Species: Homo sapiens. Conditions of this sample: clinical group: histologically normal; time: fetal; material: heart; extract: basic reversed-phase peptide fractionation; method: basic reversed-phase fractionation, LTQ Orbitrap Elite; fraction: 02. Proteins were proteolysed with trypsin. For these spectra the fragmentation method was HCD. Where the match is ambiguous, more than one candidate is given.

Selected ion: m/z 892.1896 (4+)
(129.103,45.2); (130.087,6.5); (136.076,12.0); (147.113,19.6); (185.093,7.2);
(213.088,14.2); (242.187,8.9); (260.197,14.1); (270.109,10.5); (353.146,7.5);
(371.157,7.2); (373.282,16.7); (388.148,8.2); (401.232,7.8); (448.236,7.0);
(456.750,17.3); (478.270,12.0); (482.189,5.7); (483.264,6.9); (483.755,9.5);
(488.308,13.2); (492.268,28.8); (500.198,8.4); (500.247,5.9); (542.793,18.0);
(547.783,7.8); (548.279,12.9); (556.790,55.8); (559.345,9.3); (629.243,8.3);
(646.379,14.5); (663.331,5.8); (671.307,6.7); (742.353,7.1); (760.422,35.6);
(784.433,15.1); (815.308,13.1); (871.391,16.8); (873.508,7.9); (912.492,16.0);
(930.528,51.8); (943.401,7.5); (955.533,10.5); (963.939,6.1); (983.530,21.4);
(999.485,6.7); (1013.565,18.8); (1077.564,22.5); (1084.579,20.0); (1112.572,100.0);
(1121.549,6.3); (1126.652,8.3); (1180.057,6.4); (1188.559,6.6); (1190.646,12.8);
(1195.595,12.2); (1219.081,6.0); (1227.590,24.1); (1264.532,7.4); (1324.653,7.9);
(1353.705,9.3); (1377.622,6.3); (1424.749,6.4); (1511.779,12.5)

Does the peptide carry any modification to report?
Yes. To be listed: oxidation on M23.

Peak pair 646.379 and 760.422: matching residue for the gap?
Measured gap 114.043 versus residue mass 114.043: a match to asparagine (N).

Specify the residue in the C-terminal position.
Lysine, K.

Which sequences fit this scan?
LKQREEQAEPDGTEEADKSAYLM[Oxidation]GLNSADLLK, confident

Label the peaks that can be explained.
147.11 [y1+] | 260.20 [y2+] | 373.28 [y3+] | 488.31 [y4+] | 559.35 [y5+] | 646.38 [y6+] | 760.42 [y7+] | 873.51 [y8+] | 930.53 [y9+] | 1077.56 [y10+] | 1190.65 [y11+] | 1353.71 [y12+] | 1424.75 [y13+] | 1511.78 [y14+] | 1121.55 [y21++] | 1227.59 [y23++] | 242.19 [b2+] | 784.43 [b6+] | 912.49 [b7+] | 456.75 [b7++] | 983.53 [b8+] | 492.27 [b8++] | 1112.57 [b9+] | 556.79 [b9++] | 1324.65 [b11+] | 963.94 [b17++] | 1188.56 [b21++] | 129.10 [y1-H2O+] | 130.09 [y1-NH3+] | 1013.57 [y10-CH4SO+] | 1126.65 [y11-CH4SO+] | 1195.60 [y23-CH4SO++] | 1219.08 [y23-NH3++] | 448.24 [b7-NH3++] | 483.26 [b8-H2O++] | 483.76 [b8-NH3++] | 547.78 [b9-H2O++] | 548.28 [b9-NH3++] | 955.53 [a8+] | 1084.58 [a9+] | 185.09 [internal PD-CO] | 213.09 [internal PD] | 270.11 [internal PDG] | 371.16 [internal PDGT] | 388.15 [internal NSAD] | 500.20 [internal PDGTE] | 629.24 [internal PDGTEE] | 136.08 [immonium Y]

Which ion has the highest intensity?
mz=1112.572; ion=b9+; description=the first 9 residues (LKQREEQAE), charge 1+

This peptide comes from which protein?
Myosin-7 (MYH7, P12883), residues 366 to 397.

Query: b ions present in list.
b2, b6, b7, b8, b9, b11, b17 and b21.